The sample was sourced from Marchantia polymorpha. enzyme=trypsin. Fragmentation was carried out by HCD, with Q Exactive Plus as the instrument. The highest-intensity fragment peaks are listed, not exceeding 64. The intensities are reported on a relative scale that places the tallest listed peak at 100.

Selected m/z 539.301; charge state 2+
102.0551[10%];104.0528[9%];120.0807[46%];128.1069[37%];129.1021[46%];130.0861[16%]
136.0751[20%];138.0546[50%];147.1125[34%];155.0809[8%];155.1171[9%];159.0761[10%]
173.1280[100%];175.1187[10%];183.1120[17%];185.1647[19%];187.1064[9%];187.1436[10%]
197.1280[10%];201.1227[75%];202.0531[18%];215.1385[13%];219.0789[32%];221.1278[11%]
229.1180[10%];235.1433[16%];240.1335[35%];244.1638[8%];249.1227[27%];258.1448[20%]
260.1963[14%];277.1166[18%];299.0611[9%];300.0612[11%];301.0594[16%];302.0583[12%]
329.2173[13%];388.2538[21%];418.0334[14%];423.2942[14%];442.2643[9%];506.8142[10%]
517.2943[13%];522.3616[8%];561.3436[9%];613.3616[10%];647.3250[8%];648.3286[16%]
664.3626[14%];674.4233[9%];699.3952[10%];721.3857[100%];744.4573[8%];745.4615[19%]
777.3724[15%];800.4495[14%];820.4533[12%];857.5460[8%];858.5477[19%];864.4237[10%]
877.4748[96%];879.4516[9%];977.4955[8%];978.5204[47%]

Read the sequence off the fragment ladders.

The precursor, m/z 539.301 with charge state 2+, has neutral mass 1076.587 Da.

The y series goes from the C-terminus, and its starting value is water plus a proton (19.018):
y1 147.1125: +128.0947 = K
y2 260.1963: +113.0838 = L/I
y ion 388.2538: +128.0575 = a gap, perhaps Q, or A + G
y ion 517.2943: +129.0405 = E
y ion 664.3626: +147.0683 = F
y ion 721.3857: +57.0231 = G
y ion 820.4533: +99.0676 = V
y ion 877.4748: +57.0215 = G
y ion 978.5204: +101.0456 = T
From the last y ion up to MH+: 99.07 = V

b series, read from the N-terminus, starting from a proton (1.007):
b2 201.1227: +200.1154 = a gap, perhaps L/I + S, or T + V
b3 258.1448: +57.0221 = G

Sequence with mass gaps: VTGVGFE<128.0575>LK. I and L are not distinguished.

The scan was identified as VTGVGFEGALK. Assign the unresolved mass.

128.0575 = GA (calculated 128.059)
Calculated mass 1076.587 Da; observed 1076.587 Da.

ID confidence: 99%
Peaks accounted for:
a2	173.1280
y7	721.3857
y9	877.4748
b2	201.1227
y10	978.5204
y1-H2O	129.1021
F immonium	120.0807
b3-H2O	240.1335
y1	147.1125
int(FE-CO)	249.1227
y4	388.2538
b3	258.1448
int(FE)	277.1166
b2-H2O	183.1120
y1-NH3	130.0861
y2	260.1963
y6	664.3626
y5	517.2943
y8	820.4533
int(TG)	159.0761
E immonium	102.0551